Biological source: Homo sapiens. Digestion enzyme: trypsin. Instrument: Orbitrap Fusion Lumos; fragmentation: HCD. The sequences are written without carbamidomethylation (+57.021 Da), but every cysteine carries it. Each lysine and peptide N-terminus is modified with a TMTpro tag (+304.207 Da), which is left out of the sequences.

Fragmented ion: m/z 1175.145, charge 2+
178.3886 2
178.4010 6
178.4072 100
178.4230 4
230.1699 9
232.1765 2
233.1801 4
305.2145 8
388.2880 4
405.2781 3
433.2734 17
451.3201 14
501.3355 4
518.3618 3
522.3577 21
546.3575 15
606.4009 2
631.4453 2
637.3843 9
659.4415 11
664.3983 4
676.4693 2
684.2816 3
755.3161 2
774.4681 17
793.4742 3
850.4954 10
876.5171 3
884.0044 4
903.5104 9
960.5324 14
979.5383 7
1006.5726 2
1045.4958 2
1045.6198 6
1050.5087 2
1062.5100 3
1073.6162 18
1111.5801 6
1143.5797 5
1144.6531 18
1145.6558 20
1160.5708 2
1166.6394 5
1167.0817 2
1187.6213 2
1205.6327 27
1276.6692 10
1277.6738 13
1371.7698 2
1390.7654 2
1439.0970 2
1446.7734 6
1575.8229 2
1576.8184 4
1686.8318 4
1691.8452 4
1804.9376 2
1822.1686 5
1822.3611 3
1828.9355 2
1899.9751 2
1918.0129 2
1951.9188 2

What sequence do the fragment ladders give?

The neutral mass calculated from the precursor m/z 1175.145 and charge 2+ is 2348.275 Da.

y series | from C-terminus | start H2O + H+ (19.018):
y1 451.3201: +432.3023 = K(+304.21)
y2 522.3577: +71.0376 = A
y3 637.3843: +115.0266 = D
y 793.4742: +156.0899 = a gap, perhaps R, or G + V
y 850.4954: +57.0212 = G
y 979.5383: +129.0429 = E
y 1205.6327: +226.0944 = a gap, perhaps E + P
y 1276.6692: +71.0365 = A
y 1446.7734: +170.1042 = a gap, perhaps A + V, or G + L/I
y 1575.8229: +129.0495 = E
Step from the final y ion to the whole peptide (MH+): 773.46 = an unresolved gap

We read the b series from the N-terminus, starting from a proton (1.007):
b1 433.2734: +432.2661 = Q with the terminal +304.21
b2 546.3575: +113.0841 = L/I
b3 659.4415: +113.0840 = L/I
b4 774.4681: +115.0266 = D
b5 903.5104: +129.0423 = E
b6 960.5324: +57.0220 = G
b7 1073.6162: +113.0838 = L/I
b8 1144.6531: +71.0369 = A

Putting the steps together: QLLDEGLA[226.0944]EG[156.0899]DAK. This is not a full sequence. Mass does not tell L from I, so L stands for either.

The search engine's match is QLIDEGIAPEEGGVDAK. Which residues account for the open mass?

The gap of 226.0944 is PE, calculated 226.095.
The gap of 156.0899 is GV, calculated 156.090.
Peptide mass: 2348.272 Da (calculated).

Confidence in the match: very high
Assigned peaks: 1205.6327 -> y9, 522.3577 -> y2, 1145.6558 -> b8 13C, 1144.6531 -> b8, 1073.6162 -> b7, 433.2734 -> b1, 774.4681 -> b4, 546.3575 -> b2, 960.5324 -> b6, 451.3201 -> y1, 1277.6738 -> y10 13C, 659.4415 -> b3, 1276.6692 -> y10, 850.4954 -> y6, 903.5104 -> b5, 637.3843 -> y3, 305.2145 -> whole tag, 979.5383 -> y7, 1446.7734 -> y12, 1045.6198 -> a7, 1166.6394 -> p-NH3(2+), 793.4742 -> y5, 518.3618 -> a2, 405.2781 -> a1, 631.4453 -> a3, 1187.6213 -> y9-H2O, 1575.8229 -> y13, 1899.9751 -> y16-NH3